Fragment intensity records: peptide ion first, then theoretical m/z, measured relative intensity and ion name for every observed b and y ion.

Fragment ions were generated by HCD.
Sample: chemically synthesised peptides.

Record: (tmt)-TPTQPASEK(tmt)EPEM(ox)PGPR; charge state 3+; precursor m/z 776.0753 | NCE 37
175.119 4 y1
272.172 4 y2
329.193 2 y3
331.218 100 b1
426.246 21 y4
529.318 7 b3
573.281 6 y5
643.342 4 y9++
657.377 20 b4
699.903 9 b9++
751.380 2 y11++
754.430 24 b5
764.425 25 b10++
799.377 7 y7
812.951 1 b11++
825.467 2 b6
835.424 7 y13++
877.472 15 b12++
950.990 2 b13++
998.504 7 y16++
999.516 2 b14++
1041.541 2 b8

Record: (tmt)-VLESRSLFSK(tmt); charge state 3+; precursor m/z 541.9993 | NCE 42
305.692 2 y3++
329.239 64 b1
376.276 46 y1
407.753 25 b5++
442.323 47 b2
451.269 6 b6++
463.308 100 y2
483.800 4 y6++
507.811 6 b7++
527.316 78 y7++
571.365 68 b3
581.345 5 b8++
591.838 6 y8++
610.376 85 y3
624.861 7 b9++
648.380 24 y9++
658.397 16 b4
723.460 19 y4
810.492 25 y5

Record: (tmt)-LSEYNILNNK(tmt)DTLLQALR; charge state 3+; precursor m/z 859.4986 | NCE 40
175.119 64 y1
288.203 8 y2
343.254 100 b1
359.240 11 y3
430.286 15 b2
487.299 12 y4
559.329 45 b3
600.383 25 y5
643.903 5 y9++
700.925 4 y10++
713.467 11 y6
722.392 33 b4
757.946 5 y11++
814.515 69 y7
824.477 4 b10++
836.435 79 b5
881.991 18 b11++
928.052 5 y14++
929.541 18 y8
932.514 16 b12++
949.519 47 b6
989.057 11 b13++
1009.583 11 y15++
1045.599 8 b14++
1062.603 12 b7
1109.628 4 b15++
1117.621 10 y17++
1176.646 8 b8
1201.688 10 b17++
1286.799 4 y9
1290.689 5 b9
1400.842 5 y10
1514.885 11 y11
1627.969 7 y12

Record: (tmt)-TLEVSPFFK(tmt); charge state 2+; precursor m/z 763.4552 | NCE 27
331.218 40 b1
376.276 40 y1
444.302 40 b2
573.345 80 b3
672.413 60 b4
759.445 80 b5
767.465 100 y4
854.497 80 y5
953.566 40 y6

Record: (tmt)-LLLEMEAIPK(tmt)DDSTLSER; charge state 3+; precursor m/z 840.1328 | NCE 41
175.119 58 y1
304.162 6 y2
343.254 100 b1
391.194 11 y3
456.338 82 b2
504.278 8 y4
569.422 50 b3
605.325 5 y5
688.865 55 y10++
692.357 83 y6
698.465 98 b4
745.407 5 y11++
780.925 6 y12++
798.994 1 b10++
807.384 44 y7
829.505 38 b5
845.446 5 y13++
910.967 4 y14++
914.021 4 b12++
922.411 11 y8
957.537 4 b13++
958.548 56 b6
975.488 3 y15++
1029.585 36 b7
1032.030 2 y16++
1142.669 9 b8
1279.669 2 y9
1376.722 20 y10
1560.843 2 y12

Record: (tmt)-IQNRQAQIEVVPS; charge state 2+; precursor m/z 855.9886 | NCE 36
203.103 37 y2
302.171 3 y3
343.254 3 b1
470.780 2 b6++
471.313 2 b2
534.809 11 b7++
591.351 8 b8++
655.873 100 b9++
705.407 43 b10++
741.457 6 b4
754.941 13 b11++
1068.611 1 b7
1310.738 5 b9
1409.806 2 b10
1508.875 1 b11

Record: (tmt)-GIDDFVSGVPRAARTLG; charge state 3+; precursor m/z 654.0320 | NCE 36
189.123 4 y2
287.192 8 b1
290.171 1 y3
400.276 6 b2
421.254 13 y8++
446.272 2 y4
470.788 2 y9++
499.299 6 y10++
515.303 28 b3
517.309 4 y5
542.815 5 y11++
588.346 12 y6
592.349 4 y12++
630.330 100 b4
665.883 94 y13++
686.875 3 b11++
723.397 44 y14++
757.912 3 b13++
777.398 66 b5
780.910 8 y15++
837.452 5 y16++
841.500 5 y8
876.466 11 b6
963.498 4 b7
1020.520 22 b8
1084.622 2 y11
1119.588 5 b9

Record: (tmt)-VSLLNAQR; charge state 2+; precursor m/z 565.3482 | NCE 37
175.119 100 y1
303.178 8 y2
329.239 48 b1
374.215 9 y3
416.271 41 b2
488.258 12 y4
529.355 98 b3
601.342 17 y5
642.439 74 b4
714.426 14 y6
756.482 79 b5
801.458 96 y7
827.519 44 b6
955.577 30 b7

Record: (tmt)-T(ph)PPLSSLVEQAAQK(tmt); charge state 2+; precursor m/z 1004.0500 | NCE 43
376.276 100 y1
411.184 75 b1
504.334 61 y2
575.371 60 y3
646.409 44 y4
774.467 29 y5
798.962 4 y13++
903.510 32 y6
1002.578 22 y7
1115.662 8 y8
1202.694 5 y9
1289.726 11 y10
1402.810 3 y11
1499.863 13 y12
1596.916 7 y13

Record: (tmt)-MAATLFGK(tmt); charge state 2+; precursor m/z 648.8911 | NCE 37
361.211 100 b1
376.276 33 y1
432.248 87 b2
433.297 87 y2
503.285 76 b3
580.366 99 y3
604.333 94 b4
693.450 49 y4
717.417 68 b5
794.497 55 y5
864.485 37 b6
865.534 49 y6
921.507 13 b7
936.572 60 y7

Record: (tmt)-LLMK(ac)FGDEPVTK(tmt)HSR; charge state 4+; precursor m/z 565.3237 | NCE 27
175.119 1 y1
262.151 1 y2
343.254 3 b1
351.884 7 y7+++
378.738 2 y4++
379.246 20 b4++
399.210 2 y3
429.261 3 y5++
452.247 3 y10+++
452.780 2 b5++
456.338 12 b2
478.796 2 y6++
481.291 3 b6++
501.270 7 y11+++
527.322 63 y7++
557.972 4 y12+++
587.379 19 b3
591.843 21 y8++
649.357 20 y9++
677.867 75 y10++
751.402 49 y11++
751.910 100 b11++
757.484 36 b4
836.454 3 y12++
904.553 3 b5
1076.601 1 b7

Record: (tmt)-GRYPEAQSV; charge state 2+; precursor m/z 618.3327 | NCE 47
118.086 44 y1
205.118 44 y2
287.192 13 b1
333.177 2 y3
352.208 11 b4++
404.214 7 y4
416.729 100 b5++
443.293 36 b2
452.248 22 b6++
516.277 16 b7++
559.793 2 b8++
606.356 4 b3
630.309 9 y6
703.409 2 b4
832.451 33 b5
903.489 11 b6

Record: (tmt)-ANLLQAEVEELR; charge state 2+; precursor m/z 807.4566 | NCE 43
175.119 98 y1
288.203 100 y2
301.207 59 b1
415.250 99 b2
417.246 29 y3
528.334 79 b3
546.288 7 y4
641.418 47 b4
645.357 21 y5
769.477 33 b5
774.399 5 y6
840.514 16 b6
845.436 11 y7
969.557 21 b7
973.495 8 y8
1068.625 5 b8
1086.579 11 y9
1197.668 3 b9
1199.663 5 y10
1313.706 6 y11
1326.710 1 b10

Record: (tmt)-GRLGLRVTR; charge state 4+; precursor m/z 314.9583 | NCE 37
175.119 100 y1
222.150 44 b2++
266.172 3 y4++
276.167 82 y2
278.692 5 b3++
287.192 33 b1
294.866 16 b6+++
307.203 43 b4++
322.714 11 y5++
351.224 77 y6++
363.745 15 b5++
375.235 84 y3
407.767 50 y7++
441.795 4 b6++
443.293 3 b2
556.377 3 b3
613.398 10 b4
726.482 6 b5